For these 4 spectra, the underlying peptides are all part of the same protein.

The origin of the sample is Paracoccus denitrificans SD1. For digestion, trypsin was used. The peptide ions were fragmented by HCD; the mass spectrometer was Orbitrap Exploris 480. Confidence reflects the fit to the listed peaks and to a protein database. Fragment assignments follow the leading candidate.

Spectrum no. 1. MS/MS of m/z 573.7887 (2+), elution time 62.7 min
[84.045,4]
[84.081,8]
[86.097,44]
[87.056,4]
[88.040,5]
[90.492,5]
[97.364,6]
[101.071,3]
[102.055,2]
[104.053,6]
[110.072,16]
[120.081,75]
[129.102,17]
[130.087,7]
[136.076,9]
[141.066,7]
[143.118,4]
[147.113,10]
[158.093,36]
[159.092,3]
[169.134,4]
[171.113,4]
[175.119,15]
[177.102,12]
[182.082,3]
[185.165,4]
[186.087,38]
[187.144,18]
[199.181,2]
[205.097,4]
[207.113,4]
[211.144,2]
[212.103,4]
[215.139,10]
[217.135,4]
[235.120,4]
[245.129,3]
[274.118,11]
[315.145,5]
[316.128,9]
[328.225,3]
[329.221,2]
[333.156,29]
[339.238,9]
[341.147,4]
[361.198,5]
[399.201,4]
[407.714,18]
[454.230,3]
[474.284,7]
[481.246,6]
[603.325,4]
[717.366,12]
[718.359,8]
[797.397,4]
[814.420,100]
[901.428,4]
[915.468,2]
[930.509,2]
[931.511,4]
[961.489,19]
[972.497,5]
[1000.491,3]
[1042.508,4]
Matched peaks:
- y1 +R, 175.119
- y2 +W, 361.198
- y3 +L, 474.284
- y4 +E, 603.325
- y5 +N, 717.366
- y6 +P, 814.420
- y6 2+, 407.714
- y7 +F, 961.489
- y7 2+, 481.246
- b2 +NA, 186.087
- b3 +F, 333.156
- y6-NH3, 797.397
- y6-NH3 2+, 399.201
- b3-H2O, 315.145
- b3-NH3, 316.128
- a1, 87.056
- a2, 158.093
- int(PN), 212.103
- int(FP-CO), 217.135
- int(FP), 245.129
- int(PNE), 341.147
- int(PNEL), 454.230
- imm. E-H2O, 84.045
- imm. L/I, 86.097
- imm. E, 102.055
- imm. F, 120.081
- imm. W, 159.092
Likeliest peptide: NAFPNELWR
Probability correct: 99%
Not ruled out: none in contention

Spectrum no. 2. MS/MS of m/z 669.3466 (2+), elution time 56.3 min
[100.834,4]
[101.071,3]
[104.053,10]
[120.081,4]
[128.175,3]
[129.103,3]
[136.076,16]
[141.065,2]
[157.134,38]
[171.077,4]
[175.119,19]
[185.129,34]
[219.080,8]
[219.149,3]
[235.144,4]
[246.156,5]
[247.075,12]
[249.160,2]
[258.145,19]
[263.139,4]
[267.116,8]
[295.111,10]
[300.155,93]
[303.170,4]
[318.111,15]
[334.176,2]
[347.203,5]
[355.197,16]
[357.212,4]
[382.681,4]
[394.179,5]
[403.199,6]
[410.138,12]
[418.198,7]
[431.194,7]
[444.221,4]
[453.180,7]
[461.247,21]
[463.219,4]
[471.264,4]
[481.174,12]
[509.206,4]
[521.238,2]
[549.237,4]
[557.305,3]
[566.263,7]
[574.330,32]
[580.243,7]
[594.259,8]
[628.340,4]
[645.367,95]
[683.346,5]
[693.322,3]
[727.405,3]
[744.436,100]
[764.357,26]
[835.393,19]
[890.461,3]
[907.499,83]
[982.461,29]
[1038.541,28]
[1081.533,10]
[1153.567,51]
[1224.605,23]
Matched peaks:
- y1 +R, 175.119
- y2 +A, 246.156
- y3 +T, 347.203
- y4 +N, 461.247
- y5 +L, 574.330
- y6 +A, 645.367
- y7 +V, 744.436
- y8 +Y, 907.499
- y9 +M, 1038.541
- y10 +D, 1153.567
- y11 +A, 1224.605
- b2 +IA, 185.129
- b3 +D, 300.155
- b4 +M, 431.194
- b5 +Y, 594.259
- b6 +V, 693.322
- b7 +A, 764.357
- y4-NH3, 444.221
- y5-NH3, 557.305
- y6-NH3, 628.340
- y7-NH3, 727.405
- a2, 157.134
- a4, 403.199
- a5, 566.263
- int(DM-CO), 219.080
- int(YV-CO), 235.144
- int(DM), 247.075
- int(YV), 263.139
- int(MY-CO), 267.116
- int(MY), 295.111
- int(ADM), 318.111
- int(YVA), 334.176
- int(MYV), 394.179
- int(DMY), 410.138
- int(ADMY), 481.174
- int(DMYV), 509.206
- imm. M, 104.053
- imm. Y, 136.076
Likeliest peptide: IADMYVALNTAR
Probability correct: 99%
Not ruled out: none in contention
Likely also present: SGIVFAPEYAER (2+), giving b3 258.145, b4 357.212, y7 835.393, y8 982.461, y9 1081.533

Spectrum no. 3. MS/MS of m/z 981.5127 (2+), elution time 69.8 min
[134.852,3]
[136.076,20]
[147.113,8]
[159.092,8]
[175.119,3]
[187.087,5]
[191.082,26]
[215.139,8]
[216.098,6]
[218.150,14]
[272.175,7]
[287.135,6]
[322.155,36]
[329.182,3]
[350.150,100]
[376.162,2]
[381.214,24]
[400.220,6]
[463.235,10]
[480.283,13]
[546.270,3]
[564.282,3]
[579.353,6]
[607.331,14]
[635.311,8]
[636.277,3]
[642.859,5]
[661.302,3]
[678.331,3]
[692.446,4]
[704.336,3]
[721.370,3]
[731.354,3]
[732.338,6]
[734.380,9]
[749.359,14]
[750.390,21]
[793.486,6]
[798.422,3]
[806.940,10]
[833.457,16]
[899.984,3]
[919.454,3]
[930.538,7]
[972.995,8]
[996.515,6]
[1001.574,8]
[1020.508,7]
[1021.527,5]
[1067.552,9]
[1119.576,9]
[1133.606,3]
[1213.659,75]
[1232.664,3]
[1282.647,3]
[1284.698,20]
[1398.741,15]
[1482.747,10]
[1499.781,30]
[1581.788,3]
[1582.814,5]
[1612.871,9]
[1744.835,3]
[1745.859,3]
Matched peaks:
- y1 +K, 147.113
- y2 +A, 218.150
- y3 +Y, 381.214
- y4 +V, 480.283
- y5 +V, 579.353
- y6 +L, 692.446
- y7 +T, 793.486
- y8 +H, 930.538
- y9 +A, 1001.574
- y11 +PD, 1213.659
- y11 2+, 607.331
- y12 +A, 1284.698
- y12 2+, 642.859
- y13 +N, 1398.741
- y14 +T, 1499.781
- y14 2+, 750.390
- y15 +I, 1612.871
- y15 2+, 806.940
- y16 2+ +W, 899.984
- b2 +YW, 350.150
- b3 +I, 463.235
- b4 +T, 564.282
- b5 +N, 678.331
- b6 +A, 749.359
- b13, 1482.747
- b14 +V, 1581.788
- y15-NH3 2+, 798.422
- b4-H2O, 546.270
- b5-NH3, 661.302
- b6-H2O, 731.354
- b6-NH3, 732.338
- a2, 322.155
- a6, 721.370
- precursor-NH3 2+, 972.995
- int(IT), 215.139
- int(TN), 216.098
- int(TNA), 287.135
- int(ITN), 329.182
- int(ITNA), 400.220
- int(PDAHTL), 635.311
- imm. Y, 136.076
- imm. W, 159.092
Likeliest peptide: YWITNAPDAHTLVVYAK
Probability correct: 99%
Not ruled out: none in contention

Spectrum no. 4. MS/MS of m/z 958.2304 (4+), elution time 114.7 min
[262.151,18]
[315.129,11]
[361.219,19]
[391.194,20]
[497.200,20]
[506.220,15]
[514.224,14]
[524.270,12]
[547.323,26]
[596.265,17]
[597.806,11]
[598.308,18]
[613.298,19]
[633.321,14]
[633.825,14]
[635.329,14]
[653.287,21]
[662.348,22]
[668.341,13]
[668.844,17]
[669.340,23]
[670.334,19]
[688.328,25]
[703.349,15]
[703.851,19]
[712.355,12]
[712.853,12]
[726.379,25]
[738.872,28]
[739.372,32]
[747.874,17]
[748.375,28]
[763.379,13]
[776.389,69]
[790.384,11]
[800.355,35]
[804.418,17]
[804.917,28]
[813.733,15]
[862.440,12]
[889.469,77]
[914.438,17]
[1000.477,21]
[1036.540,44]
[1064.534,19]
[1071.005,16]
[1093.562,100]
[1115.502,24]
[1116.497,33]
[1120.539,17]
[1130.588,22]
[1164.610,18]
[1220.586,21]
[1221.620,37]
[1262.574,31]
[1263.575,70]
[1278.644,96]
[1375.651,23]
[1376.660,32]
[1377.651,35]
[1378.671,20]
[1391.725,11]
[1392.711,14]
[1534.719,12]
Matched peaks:
- y2 +SR, 262.151
- y3 +V, 361.219
- y5 +SV, 547.323
- y6 +D, 662.348
- y7 +N, 776.389
- y8 +L, 889.469
- y9 +F, 1036.540
- y10 +G, 1093.562
- y11 +A, 1164.610
- y12 +G, 1221.620
- y13 +G, 1278.644
- y14 +L, 1391.725
- b3 +QDA, 315.129
- b6 +AGA, 514.224
- b7 +V, 613.298
- b8 +L, 726.379
- b14, 1375.651
- b21 2+, 1071.005
- b22 2+ +V, 1120.539
- b6-NH3, 497.200
- b7-NH3, 596.265
- b14 isotope, 1376.660
Likeliest peptide: QDAAGAVLYASEQAMVQAHQAVQALGGAGFLNDSVVSR
Probability correct: 99%
Not ruled out: none in contention
Likely also present: VMRPGEPPTVEAASALFDSLFFDSER (3+), giving y3 391.194, y4 506.220, y5 653.287, b6 670.334, y6 800.355, y8 1000.477, y9 1115.502, y10 1262.574

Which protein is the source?
Isovaleryl-CoA dehydrogenase, mitochondrial (Pden_3633, A1B856).

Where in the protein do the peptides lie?
NAFPNELWR (40-48), YWITNAPDAHTLVVYAK (160-176), IADMYVALNTAR (290-301), QDAAGAVLYASEQAMVQAHQAVQALGGAGFLNDSVVSR (319-356).

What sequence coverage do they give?
20% coverage, from 76 of 386 residues.